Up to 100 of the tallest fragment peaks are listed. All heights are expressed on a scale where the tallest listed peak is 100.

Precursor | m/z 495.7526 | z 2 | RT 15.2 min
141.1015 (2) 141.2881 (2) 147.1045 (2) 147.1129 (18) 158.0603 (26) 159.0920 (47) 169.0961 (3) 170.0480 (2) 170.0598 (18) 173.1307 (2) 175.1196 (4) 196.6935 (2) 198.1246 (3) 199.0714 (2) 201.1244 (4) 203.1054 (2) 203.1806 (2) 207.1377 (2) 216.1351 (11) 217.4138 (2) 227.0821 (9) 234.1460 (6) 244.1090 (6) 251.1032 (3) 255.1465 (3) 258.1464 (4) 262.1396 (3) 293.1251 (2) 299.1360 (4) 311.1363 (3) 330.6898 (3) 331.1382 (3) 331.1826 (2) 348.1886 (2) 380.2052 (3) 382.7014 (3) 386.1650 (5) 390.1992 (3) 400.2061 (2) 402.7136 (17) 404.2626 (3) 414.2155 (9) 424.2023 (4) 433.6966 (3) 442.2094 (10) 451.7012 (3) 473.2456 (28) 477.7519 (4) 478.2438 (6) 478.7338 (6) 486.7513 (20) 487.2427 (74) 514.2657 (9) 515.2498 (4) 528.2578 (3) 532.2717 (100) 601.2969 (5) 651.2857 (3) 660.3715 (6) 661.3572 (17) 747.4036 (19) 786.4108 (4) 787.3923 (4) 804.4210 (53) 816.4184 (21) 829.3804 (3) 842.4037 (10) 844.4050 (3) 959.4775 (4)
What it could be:
- WGSKPSNSK	0.99
Elemental formula: C43H67N13O14
Precursor mass error: -2.4 ppm
Protein match: Centrosomal protein of 55 kDa (CEP55, Q53EZ4)
Location: 14-22
Protein's organism: Homo sapiens
Observed mass: 989.491 Da
Peak identities: 147.1129 [y1], 159.0920 [immonium W], 216.1351 [y2-H2O], 234.1460 [y2], 244.1090 [b2], 299.1360 [internal PSN], 330.6898 [y6 2+], 331.1382 [b3], 348.1886 [y3], 386.1650 [internal PSNS], 402.7136 [y8 2+], 442.2094 [b4-NH3], 486.7513 [p-H2O 2+], 487.2427 [p-NH3 2+], 514.2657 [y5-H2O], 515.2498 [y5-NH3], 532.2717 [y5], 660.3715 [y6], 747.4036 [y7], 786.4108 [y8-H2O], 787.3923 [y8-NH3], 804.4210 [y8], 844.4050 [b8]

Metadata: Taxonomy: Homo sapiens. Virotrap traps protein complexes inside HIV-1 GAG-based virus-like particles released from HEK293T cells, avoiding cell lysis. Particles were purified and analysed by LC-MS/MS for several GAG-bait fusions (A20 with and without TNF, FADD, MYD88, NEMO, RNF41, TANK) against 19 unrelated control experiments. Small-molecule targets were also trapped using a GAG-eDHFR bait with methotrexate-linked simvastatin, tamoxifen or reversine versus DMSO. Experimental condition: strain: HEK293T; material: virus-like particles; genotype: GAG-A20 (TNFAIP3) bait. Digest: trypsin. Fragmentation: HCD.